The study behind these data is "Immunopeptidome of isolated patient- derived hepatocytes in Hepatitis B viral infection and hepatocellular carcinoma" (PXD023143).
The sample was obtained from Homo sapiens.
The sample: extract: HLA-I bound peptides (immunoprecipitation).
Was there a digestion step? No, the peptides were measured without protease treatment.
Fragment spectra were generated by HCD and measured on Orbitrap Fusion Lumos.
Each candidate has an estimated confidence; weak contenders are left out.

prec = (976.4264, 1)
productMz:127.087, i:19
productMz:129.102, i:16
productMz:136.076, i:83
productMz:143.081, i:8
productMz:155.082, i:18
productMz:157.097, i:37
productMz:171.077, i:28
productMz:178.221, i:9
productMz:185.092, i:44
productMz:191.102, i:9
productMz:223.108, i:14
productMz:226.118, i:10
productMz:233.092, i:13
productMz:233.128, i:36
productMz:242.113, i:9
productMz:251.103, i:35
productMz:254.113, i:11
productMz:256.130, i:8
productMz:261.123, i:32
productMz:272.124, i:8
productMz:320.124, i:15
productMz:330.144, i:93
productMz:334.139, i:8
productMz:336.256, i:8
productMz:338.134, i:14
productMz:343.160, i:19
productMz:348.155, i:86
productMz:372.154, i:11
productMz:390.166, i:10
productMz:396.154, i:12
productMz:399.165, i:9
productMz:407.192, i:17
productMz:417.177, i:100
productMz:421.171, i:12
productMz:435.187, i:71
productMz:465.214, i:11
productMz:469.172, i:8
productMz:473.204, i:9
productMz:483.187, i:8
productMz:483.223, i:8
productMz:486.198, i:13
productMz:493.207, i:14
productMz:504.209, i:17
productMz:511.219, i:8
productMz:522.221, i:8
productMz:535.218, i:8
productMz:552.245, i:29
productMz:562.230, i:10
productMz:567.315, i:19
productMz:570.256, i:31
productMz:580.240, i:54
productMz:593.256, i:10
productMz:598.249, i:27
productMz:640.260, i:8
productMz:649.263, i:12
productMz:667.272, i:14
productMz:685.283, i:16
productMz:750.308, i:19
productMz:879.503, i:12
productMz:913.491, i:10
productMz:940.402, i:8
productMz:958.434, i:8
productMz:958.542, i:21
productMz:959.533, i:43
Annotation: y2+ +TA (191.102) | b2+ +SP (185.092) | b3+ +Y (348.155) | b4+ +S (435.187) | b5+ +Y (598.249) | b6+ +S (685.283) | b4-H2O+ (417.177) | b5-H2O+ (580.240) | b6-H2O+ (667.272) | a2+ (157.097) | a4+ (407.192) | a5+ (570.256) | int SYS-H2O (320.124) | int SYS (338.134) | int PYSY (511.219) | Imm-Y (136.076)
Rank 1: SPYSYSTTA
How sure: 0.99
Other contenders: nothing close
Modified residues: none | Calculated mass: 975.4185 Da | Precursor mass error: +0.6 ppm | Cleavages seen: 6 of 8 | Neutral mass: 975.419 Da | Order not shown by the fragments: S1-P2, T8-A9